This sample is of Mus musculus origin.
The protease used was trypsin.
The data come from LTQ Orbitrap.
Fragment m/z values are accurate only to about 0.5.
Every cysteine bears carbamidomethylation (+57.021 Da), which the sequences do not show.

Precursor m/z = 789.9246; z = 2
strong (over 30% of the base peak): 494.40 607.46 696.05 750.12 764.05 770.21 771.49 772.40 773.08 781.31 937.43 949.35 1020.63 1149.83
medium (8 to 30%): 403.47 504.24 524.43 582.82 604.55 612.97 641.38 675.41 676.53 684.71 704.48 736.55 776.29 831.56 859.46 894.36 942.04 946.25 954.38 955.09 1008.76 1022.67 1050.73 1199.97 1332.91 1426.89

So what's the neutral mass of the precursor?
1577.835 Da, where the mass equals 2 times (m/z − 1.00728).

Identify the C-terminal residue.
The residue is lysine (K).

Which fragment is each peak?
y4 494.40, y5 607.46, y12++ 696.05, prec-H2O++ 781.31, b8 859.46, y8 949.35, b9-H2O 954.38, y9 1020.63, y10 1149.83, b13 1426.89

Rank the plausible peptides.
{"STLQEANDILNNLK(+6)": "firm, 99%"}